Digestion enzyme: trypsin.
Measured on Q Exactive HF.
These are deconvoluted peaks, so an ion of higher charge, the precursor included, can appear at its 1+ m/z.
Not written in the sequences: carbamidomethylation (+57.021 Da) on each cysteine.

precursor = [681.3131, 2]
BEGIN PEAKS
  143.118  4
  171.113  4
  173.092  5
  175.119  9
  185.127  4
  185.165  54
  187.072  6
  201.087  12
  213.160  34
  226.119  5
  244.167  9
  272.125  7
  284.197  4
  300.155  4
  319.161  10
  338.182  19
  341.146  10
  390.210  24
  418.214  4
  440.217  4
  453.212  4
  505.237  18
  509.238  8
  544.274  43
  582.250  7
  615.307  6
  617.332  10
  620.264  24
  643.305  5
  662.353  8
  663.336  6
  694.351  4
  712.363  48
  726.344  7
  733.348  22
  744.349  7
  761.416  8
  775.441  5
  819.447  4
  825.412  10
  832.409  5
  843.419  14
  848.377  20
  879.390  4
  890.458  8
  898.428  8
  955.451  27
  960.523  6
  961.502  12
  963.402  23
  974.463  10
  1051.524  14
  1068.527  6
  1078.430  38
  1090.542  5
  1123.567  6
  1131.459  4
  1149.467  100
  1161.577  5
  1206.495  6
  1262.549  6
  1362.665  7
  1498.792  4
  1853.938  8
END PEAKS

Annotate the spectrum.
y11 (1149.467) | a2 (185.165) | y10 (1078.430) | b2 (213.160) | y4 (390.210) | y6 (620.264) | y9 (963.402) | y7 (733.348) | y8 (848.377) | y5 (505.237) | y1 (175.119) | y12 (1262.549) | AD internal (187.072) | b3 (284.197) | y11-H2O (1131.459) | LA internal (185.127) | LAD internal (300.155)

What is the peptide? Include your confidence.
VLADDDLDDGSAR, 0.99